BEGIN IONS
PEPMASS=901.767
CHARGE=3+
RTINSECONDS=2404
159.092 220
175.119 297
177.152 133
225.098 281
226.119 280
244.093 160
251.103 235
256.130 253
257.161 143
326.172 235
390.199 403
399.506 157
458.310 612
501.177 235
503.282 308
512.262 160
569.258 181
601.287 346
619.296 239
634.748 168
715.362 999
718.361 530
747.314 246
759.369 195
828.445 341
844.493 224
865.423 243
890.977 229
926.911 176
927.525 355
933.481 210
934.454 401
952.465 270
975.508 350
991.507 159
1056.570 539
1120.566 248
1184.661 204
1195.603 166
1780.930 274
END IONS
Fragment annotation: 715.362 y7, 718.361 b7, 390.199 y4, 934.454 b9-18, 975.508 y9, 601.287 b6-18, 828.445 y8, 503.282 y5, 225.098 b2, 226.119 int(PQ), 952.465 b9, 865.423 b8, 619.296 b6, 326.172 int(LPD), 501.177 int(PQC[Carbamidomethyl]D), 569.258 int(PDLGAD), 244.093 int(GAD)
What it could be: {"SHVHSAVFSPQC[Carbamidomethyl]DYLFLPDLGADK": "90%"}
Chemical formula: C122H179N31O37S | Calculated mass: 2702.2799 Da | Intensity explained: 51% | Cleavages seen: 10 of 23 | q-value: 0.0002 | Source protein: 6-phosphogluconolactonase (Fjoh_4700, A5FAR3) | Taxon: Flavobacterium johnsoniae

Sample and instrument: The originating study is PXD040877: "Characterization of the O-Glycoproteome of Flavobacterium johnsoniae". Taxon: Flavobacterium johnsoniae UW101. Protease used: trypsin. Measured on Orbitrap Fusion Lumos.